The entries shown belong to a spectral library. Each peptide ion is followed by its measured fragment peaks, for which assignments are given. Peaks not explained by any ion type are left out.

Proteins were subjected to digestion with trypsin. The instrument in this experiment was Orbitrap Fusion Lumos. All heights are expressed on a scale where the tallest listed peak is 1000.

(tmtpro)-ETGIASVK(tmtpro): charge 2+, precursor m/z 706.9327
305.213/268 <cleaved tag>,406.262/135 <a1>,434.257/506 <b1>,451.319/1000 <y1>,507.306/66 <a2>,535.304/258 <b2>,550.388/305 <y2>,592.325/394 <b3>,637.419/465 <y3>,697.924/192 <precursor-H2O++>,
776.447/430 <b5>,821.542/100 <y5>,845.470/88 <b6-H2O>,863.477/433 <b6>,878.562/169 <y6>,944.542/191 <b7-H2O>,962.545/297 <b7>,979.610/343 <y7>
P(correct): 0.99

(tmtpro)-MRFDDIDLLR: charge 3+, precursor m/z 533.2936
175.118/541 <y1>,344.143/57 <int(DDI)>,401.286/722 <y3>,427.728/192 <b4++>,436.255/105 <b1>,485.242/440 <b5++>,516.312/213 <y4>,575.327/145 <b2-NH3>,599.296/1000 <b7++>,629.397/434 <y5>,
655.839/173 <b8++>,744.427/291 <y6>,859.451/78 <y7>,952.450/106 <b5-NH3>,1006.518/201 <y8>
P(correct): 0.99